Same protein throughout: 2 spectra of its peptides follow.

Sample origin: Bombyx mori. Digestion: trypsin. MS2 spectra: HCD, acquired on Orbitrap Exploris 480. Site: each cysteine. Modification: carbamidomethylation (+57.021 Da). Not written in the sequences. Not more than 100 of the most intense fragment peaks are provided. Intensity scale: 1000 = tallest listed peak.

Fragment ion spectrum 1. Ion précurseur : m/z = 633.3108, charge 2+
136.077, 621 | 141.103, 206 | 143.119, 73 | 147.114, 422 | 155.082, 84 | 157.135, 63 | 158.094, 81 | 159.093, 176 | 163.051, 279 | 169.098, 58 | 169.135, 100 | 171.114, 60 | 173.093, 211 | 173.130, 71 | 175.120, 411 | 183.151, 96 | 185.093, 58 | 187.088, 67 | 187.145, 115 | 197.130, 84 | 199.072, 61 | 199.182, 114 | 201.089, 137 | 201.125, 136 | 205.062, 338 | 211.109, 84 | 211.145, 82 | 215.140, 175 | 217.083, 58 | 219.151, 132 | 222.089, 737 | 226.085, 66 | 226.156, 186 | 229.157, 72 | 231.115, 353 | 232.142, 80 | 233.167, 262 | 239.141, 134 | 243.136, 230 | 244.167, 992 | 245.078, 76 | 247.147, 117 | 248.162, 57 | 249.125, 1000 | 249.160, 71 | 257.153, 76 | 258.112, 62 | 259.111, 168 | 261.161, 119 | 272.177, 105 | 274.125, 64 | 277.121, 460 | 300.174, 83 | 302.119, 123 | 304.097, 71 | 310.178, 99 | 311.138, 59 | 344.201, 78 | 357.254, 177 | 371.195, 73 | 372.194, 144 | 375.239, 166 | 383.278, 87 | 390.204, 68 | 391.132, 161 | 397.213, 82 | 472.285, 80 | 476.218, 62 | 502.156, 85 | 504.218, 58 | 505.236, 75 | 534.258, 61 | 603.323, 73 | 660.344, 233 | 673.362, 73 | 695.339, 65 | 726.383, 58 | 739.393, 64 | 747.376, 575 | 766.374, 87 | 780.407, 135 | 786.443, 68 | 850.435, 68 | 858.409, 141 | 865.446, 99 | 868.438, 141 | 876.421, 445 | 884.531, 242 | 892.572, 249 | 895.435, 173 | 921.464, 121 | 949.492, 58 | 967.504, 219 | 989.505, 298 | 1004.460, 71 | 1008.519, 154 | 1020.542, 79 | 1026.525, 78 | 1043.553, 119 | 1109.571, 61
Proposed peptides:
* EFLESGMDLPK (0.99)
Peaks accounted for:
147.114  y1
226.156  y2-18
244.167  y2
249.125  a2
259.111  b2-18
277.121  b2
304.097  int(GMD)
357.254  y3
372.194  b3-18
390.204  b3
391.132  int(SGMD)
472.285  y4
603.323  y5
660.344  y6
747.376  y7
858.409  y8-18
876.421  y8
989.505  y9

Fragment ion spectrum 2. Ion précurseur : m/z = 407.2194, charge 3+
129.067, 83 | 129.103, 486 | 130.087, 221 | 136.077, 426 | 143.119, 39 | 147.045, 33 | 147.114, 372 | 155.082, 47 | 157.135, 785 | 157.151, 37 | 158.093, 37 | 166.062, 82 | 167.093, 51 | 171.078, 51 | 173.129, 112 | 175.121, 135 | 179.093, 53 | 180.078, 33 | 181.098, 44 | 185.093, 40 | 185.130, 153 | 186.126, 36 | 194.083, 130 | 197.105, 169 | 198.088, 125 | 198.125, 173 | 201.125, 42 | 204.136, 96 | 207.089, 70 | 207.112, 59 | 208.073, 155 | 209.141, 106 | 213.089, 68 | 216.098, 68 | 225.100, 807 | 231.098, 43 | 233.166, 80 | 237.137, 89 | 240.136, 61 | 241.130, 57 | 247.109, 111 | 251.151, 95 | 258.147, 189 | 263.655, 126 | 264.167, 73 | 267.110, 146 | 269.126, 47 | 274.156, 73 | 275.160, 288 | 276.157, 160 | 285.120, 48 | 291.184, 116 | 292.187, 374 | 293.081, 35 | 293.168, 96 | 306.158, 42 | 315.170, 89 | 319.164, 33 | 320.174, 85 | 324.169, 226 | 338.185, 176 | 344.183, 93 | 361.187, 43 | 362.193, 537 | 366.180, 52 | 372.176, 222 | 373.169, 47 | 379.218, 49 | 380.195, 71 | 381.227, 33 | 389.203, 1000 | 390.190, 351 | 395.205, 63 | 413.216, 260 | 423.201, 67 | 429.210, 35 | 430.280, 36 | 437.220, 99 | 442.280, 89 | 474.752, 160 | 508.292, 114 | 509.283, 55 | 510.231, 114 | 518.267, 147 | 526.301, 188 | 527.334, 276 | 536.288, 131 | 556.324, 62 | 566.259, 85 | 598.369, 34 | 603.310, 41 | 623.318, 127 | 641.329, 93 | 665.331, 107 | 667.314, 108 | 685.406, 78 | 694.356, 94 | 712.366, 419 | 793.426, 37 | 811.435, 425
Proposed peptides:
* ALSHVADLHEK (0.90)
Peaks accounted for:
129.103  y1-18
130.087  y1-17
147.114  y1
157.135  a2
185.130  b2
207.112  y3^2
258.147  y2-18
263.655  y4^2
276.157  y2
306.158  int(SHV-18)
320.174  int(LSH-18)
324.169  int(SHV)
338.185  int(LSH)
366.180  int(DLH)
380.195  int(LHE)
395.205  y3-18
413.216  y3
423.201  int(HVAD)
437.220  int(ADLH)
474.752  y8^2
508.292  b5
518.267  y9^2
526.301  y4
623.318  y5-18
641.329  y5
694.356  b7
712.366  y6
793.426  y7-18
811.435  y7
Probably co-isolated: GASAPLAAR, charge 2, m/z 407.24; its peaks: b2 129.067, y1 175.121, b3 216.098, y4 430.280, y5 527.334, y6 598.369, y7 685.406

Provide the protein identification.
PX domain-containing protein (A0A8R2C8T5).

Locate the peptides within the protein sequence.
EFLESGMDLPK (208-218), ALSHVADLHEK (312-322).

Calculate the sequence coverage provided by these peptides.
The protein has 468 residues and they cover 22 of them (5%).